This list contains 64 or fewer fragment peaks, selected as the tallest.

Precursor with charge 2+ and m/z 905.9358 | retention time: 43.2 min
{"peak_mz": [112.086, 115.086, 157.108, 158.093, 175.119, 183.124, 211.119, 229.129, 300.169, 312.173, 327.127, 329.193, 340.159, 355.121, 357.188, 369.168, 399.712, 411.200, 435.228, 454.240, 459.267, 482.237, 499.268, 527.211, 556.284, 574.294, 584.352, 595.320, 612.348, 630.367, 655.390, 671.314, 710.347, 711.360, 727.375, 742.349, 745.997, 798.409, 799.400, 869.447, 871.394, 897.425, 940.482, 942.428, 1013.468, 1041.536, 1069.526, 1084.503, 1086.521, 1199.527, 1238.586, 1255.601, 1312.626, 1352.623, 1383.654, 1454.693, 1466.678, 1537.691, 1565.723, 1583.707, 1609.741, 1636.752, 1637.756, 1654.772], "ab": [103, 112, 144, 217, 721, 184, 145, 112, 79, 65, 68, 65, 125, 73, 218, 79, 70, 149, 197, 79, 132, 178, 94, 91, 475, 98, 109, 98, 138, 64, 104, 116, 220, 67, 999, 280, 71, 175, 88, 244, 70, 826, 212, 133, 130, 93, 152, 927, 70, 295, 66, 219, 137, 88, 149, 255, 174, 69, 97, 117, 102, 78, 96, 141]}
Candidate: RAEAAIDAAAEADD[-18.0106]AAAAR, probability 0.90
Calculated monoisotopic mass: 1809.8606 Da
Precursor error: -1.9 ppm
Share of listed intensity explained: 83%
Backbone bonds with an ion: 15 of 18
Stretches of unproven order: A2-E3
Fragment ions: y1 at 175.119, y5 at 459.267, y6 at 556.284, y7 at 671.314, y8 at 742.349, y9 at 871.394, y10 at 942.428, y11 at 1013.468, y12 at 1084.503, y13 at 1199.527, y14 at 1312.626, y15 at 1383.654, y16 at 1454.693, y18 at 1654.772, b3 at 357.188, b5 at 499.268, b6 at 612.348, b7 at 727.375, b8 at 798.409, b9 at 869.447, b9++ at 435.228, b10 at 940.482, b11 at 1069.526, b13 at 1255.601, b14 at 1352.623, b17 at 1565.723, b18 at 1636.752, y1-H2O at 157.108, y1-NH3 at 158.093, y2-NH3 at 229.129, y3-NH3 at 300.169, y18-NH3 at 1637.756, b2-NH3 at 211.119, b3-NH3 at 340.159, b4-NH3 at 411.200, b5-NH3 at 482.237, b6-NH3 at 595.320, b7-NH3 at 710.347, a3 at 329.193, a6 at 584.352, a11 at 1041.536, precursor-NH3++ at 897.425, Imm-R-NH3 at 112.086

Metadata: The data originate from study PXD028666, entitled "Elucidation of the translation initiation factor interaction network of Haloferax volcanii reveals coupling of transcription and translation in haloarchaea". The sample was taken from Haloferax volcanii. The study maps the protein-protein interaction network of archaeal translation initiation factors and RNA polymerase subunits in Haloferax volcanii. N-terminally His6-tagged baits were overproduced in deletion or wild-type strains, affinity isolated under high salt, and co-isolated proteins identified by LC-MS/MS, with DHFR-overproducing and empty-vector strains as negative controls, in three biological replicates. Sample conditions: material: cytoplasmic extract, nickel affinity eluate; extract: His6-tag co-affinity isolation, tryptic digest. Digestion was done with trypsin. Acquisition details: instrument LTQ Orbitrap Velos, fragmentation HCD.